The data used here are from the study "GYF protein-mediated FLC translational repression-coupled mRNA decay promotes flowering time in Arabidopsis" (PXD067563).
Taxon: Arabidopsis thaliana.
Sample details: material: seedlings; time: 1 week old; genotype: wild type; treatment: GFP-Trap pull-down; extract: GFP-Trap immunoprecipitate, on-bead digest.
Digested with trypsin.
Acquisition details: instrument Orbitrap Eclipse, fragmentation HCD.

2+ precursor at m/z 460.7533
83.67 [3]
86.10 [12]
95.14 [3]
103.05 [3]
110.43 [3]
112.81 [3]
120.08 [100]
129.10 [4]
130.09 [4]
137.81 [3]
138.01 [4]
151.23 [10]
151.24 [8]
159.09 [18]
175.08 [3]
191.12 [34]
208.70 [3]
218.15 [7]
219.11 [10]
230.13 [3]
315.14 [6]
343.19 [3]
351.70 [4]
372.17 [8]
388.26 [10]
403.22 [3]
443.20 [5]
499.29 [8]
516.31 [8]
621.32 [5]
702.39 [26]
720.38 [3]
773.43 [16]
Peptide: FAWQGIAK
Confidence: near certain, 99%
Close rivals: none
Error: +0.5 ppm | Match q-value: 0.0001 | Protein match: 5'-3' exoribonuclease 4 (XRN4, Q9FQ04) | Precursor neutral mass: 919.492 Da | Order taken from the database: G5-I6, A7-K8
Explained peaks:
83.67 [3] = unknown
86.10 [12] = Imm-L/I
95.14 [3] = unknown
103.05 [3] = unknown
110.43 [3] = unknown
112.81 [3] = unknown
120.08 [100] = Imm-F
129.10 [4] = y1-H2O
130.09 [4] = y1-NH3
137.81 [3] = unknown
138.01 [4] = unknown
151.23 [10] = unknown
151.24 [8] = unknown
159.09 [18] = Imm-W
175.08 [3] = unknown
191.12 [34] = a2
208.70 [3] = unknown
218.15 [7] = y2
219.11 [10] = b2
230.13 [3] = unknown
315.14 [6] = internal WQ
343.19 [3] = y6-NH3++
351.70 [4] = y6++
372.17 [8] = internal WQG
388.26 [10] = y4
403.22 [3] = unknown
443.20 [5] = internal AWQG
499.29 [8] = y5-NH3
516.31 [8] = y5
621.32 [5] = unknown
702.39 [26] = y6
720.38 [3] = unknown
773.43 [16] = y7